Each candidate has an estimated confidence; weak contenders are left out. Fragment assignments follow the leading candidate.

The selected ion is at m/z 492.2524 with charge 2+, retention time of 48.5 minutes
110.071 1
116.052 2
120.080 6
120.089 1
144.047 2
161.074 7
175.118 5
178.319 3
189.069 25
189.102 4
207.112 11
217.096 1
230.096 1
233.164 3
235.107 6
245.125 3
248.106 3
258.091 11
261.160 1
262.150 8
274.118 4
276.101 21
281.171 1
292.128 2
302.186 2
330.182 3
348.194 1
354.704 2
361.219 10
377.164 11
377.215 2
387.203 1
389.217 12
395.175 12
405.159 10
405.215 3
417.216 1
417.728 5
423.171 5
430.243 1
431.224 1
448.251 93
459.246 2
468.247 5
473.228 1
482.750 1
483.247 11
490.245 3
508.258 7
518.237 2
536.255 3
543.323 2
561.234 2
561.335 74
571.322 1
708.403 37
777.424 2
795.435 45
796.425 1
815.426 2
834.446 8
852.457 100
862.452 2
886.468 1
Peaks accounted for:
- y1 +R, 175.118
- y2 +S, 262.150
- y3 +V, 361.219
- y4 +S, 448.251
- y5 +I, 561.335
- y5++, 281.171
- y6 +F, 708.403
- y6++, 354.704
- y7 +S, 795.435
- y8 +G, 852.457
- b2 +MG, 189.069
- b3 +S, 276.101
- b4 +F, 423.171
- b5 +I, 536.255
- y2-NH3, 245.125
- y4-H2O, 430.243
- y4-NH3, 431.224
- y5-H2O, 543.323
- y7-H2O, 777.424
- y7-H2O++, 389.217
- y8-H2O, 834.446
- y8-H2O++, 417.728
- b3-H2O, 258.091
- b4-H2O, 405.159
- b5-H2O, 518.237
- a2, 161.074
- a3, 248.106
- a4, 395.175
- a5, 508.258
- prec-H2O++, 483.247
- internal-SF-CO, 207.112
- internal-SF-H2O, 217.096
- internal-FI-CO, 233.164
- internal-SF, 235.107
- internal-FI, 261.160
- internal-GSF-H2O, 274.118
- internal-GSF, 292.128
- internal-SFI-H2O, 330.182
- internal-SFI, 348.194
- internal-GSFI, 405.215
- immonium F, 120.080
Top candidate: MGSFISVSR
Match confidence: confident, 99%
Modified residues: none; Calculated monoisotopic mass: 982.4906 Da; Precursor error: -0.4 ppm; Matched intensity: 91%; Bond coverage: 8 of 8; Residues whose order the peaks leave open: none

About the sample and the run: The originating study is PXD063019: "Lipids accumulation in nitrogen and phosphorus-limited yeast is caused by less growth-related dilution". Species listed for the study: Yarrowia lipolytica and Rhodotorula toruloides. Experimental condition: strain: IFO0880; material: cells; method: label-free data-dependent acquisition, Orbitrap Fusion Lumos. The peptides come from proteins digested with trypsin. The spectra were recorded with HCD fragmentation.